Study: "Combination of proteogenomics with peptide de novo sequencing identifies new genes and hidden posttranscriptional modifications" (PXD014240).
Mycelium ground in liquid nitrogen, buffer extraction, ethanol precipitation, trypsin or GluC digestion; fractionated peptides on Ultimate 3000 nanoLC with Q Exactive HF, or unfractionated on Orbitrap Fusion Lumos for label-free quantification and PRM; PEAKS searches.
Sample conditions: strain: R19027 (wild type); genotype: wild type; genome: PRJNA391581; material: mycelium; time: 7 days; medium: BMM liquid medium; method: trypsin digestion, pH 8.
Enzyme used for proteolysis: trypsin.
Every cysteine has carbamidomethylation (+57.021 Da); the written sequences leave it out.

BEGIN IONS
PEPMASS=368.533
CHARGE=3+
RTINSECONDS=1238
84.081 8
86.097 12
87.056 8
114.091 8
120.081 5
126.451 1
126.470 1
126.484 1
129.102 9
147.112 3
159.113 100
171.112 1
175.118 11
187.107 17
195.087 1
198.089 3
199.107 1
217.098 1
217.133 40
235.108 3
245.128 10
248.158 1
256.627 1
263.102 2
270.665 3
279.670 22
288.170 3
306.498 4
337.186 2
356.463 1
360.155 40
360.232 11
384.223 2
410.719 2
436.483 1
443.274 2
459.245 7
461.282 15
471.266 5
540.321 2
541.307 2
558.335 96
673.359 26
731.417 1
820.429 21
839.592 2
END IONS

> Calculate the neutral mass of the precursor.
It comes to 1102.577 Da, via (m/z − 1.00728) × 3.

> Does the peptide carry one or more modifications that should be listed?
No, there is none to report.

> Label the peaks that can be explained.
  175.118 y1 +R
  360.232 y3 +GK
  461.282 y4 +T
  558.335 y5 +P
  279.670 y5^2
  673.359 y6 +D
  337.186 y6^2
  820.429 y7 +F
  410.719 y7^2
  459.245 y8^2 +P
  306.498 y8^3
  187.107 b2 +SV
  443.274 y4-H2O
  540.321 y5-H2O
  541.307 y5-NH3
  270.665 y5-H2O^2
  159.113 a2
  171.112 internal-PT-CO
  199.107 internal-PT
  217.133 internal-PF-CO
  235.108 internal-FD-CO
  245.128 internal-PF
  263.102 internal-FD
  360.155 internal-PFD
  384.223 internal-PTGK
  84.081 immonium K-NH3
  120.081 immonium F

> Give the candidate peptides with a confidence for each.
SVPFDPTGKR
Confidence: very high